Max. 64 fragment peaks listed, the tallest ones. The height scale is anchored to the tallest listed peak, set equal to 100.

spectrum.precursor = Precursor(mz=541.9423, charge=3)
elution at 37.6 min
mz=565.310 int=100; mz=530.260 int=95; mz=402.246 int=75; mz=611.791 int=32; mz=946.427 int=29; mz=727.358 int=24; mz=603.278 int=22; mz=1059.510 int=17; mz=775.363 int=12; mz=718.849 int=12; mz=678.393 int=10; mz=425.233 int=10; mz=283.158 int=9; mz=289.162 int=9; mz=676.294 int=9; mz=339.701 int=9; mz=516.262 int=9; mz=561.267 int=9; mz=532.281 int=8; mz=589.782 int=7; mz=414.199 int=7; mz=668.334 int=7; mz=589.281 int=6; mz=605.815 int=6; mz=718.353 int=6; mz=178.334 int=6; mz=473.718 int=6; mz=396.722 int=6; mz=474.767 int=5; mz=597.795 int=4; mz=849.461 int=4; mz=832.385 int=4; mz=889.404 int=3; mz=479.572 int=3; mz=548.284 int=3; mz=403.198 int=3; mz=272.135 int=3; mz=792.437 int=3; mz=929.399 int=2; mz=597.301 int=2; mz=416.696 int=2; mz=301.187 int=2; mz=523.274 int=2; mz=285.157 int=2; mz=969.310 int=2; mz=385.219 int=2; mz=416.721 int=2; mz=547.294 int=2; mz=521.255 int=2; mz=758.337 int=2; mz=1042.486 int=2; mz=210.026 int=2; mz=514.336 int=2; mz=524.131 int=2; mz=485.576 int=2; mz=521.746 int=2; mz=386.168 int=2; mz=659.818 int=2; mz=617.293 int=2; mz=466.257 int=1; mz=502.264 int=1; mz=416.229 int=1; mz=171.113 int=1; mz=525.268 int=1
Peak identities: b2 at 171.113, y2-NH3 at 272.135, y4++ at 283.158, b3 at 285.157, y2 at 289.162, y5++ at 339.701, y3-NH3 at 385.219, int DVGN at 386.168, y6++ at 396.722, y3 at 402.246, b4 at 414.199, y7-NH3++ at 416.721, y7++ at 425.233, y8-NH3++ at 466.257, y8++ at 474.767, y9-H2O++ at 523.274, y9++ at 532.281, y4-NH3 at 548.284, b5 at 561.267, y4 at 565.310, y10-NH3++ at 597.301, y10++ at 605.815, b6 at 676.294, y5 at 678.393, y12-H2O++ at 718.353, y12-NH3++ at 718.849, y12++ at 727.358, b7-NH3 at 758.337, b7 at 775.363, y6 at 792.437, b8 at 832.385, y7 at 849.461, b9-NH3 at 929.399, b9 at 946.427, b10-NH3 at 1042.486, b10 at 1059.510
First choice: AVNEFDVGNLYLNR (99%)
Molecular formula: C72H110N20O23 | Theoretical neutral mass: 1622.8053 Da | Precursor error: -0.1 ppm | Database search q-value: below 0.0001 | Taxon: Staphylococcus aureus

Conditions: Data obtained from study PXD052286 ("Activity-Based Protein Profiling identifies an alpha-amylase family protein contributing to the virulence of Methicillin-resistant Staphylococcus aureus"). Sample source (organism): Staphylococcus aureus. Experimental condition: strain: USA300 JE2; material: cells; medium: tryptic soy agar with 100 mM MgCl2; time: 24 h growth; extract: streptavidin enrichment of probe-labelled proteins. Digestion was done with trypsin. Fragment spectra were generated by CID and measured on LTQ Orbitrap.